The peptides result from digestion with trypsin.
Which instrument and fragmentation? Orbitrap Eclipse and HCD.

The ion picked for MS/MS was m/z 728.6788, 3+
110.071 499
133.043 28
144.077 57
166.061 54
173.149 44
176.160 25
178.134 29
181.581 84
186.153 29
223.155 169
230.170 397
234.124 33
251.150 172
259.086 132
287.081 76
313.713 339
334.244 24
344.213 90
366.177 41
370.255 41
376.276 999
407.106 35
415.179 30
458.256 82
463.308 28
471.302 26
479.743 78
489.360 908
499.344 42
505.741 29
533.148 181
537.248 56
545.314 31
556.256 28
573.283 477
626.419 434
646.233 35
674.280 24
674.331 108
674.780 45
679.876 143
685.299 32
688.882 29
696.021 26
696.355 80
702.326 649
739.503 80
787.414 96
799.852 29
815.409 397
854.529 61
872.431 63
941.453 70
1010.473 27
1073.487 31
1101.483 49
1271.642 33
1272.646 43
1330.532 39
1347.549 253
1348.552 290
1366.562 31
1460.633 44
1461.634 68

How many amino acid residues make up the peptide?
14 residues.

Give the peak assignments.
{"376.28": "y1", "489.36": "y2", "626.42": "y3", "313.71": "y3(2+)", "739.50": "y4", "370.26": "y4(2+)", "854.53": "y5", "344.21": "b1", "458.26": "b2", "573.28": "b3", "702.33": "b4", "815.41": "b5", "872.43": "b6", "1271.64": "y9-H3PO4", "556.26": "b3-NH3", "685.30": "b4-NH3", "941.45": "b7-H3PO4", "1101.48": "b8-H3PO4", "1347.55": "b10-H3PO4", "1460.63": "b11-H3PO4", "674.33": "a4", "787.41": "a5", "696.02": "prec-H3PO4(3+)", "223.16": "int. IH-CO", "251.15": "int. IH", "366.18": "int. DIH", "407.11": "int. C(+57.02)MD", "415.18": "int. DEIG", "110.07": "imm(H)", "133.04": "imm(C(cam))", "230.17": "tag ion", "1272.65": "y9-H3PO4 M+1", "1348.55": "b10-H3PO4 M+1", "1461.63": "b11-H3PO4 M+1"}

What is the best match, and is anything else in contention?
(+229.16)-NNDEIGS(+79.97)C(+57.02)MDIHIK(+229.16) [very high]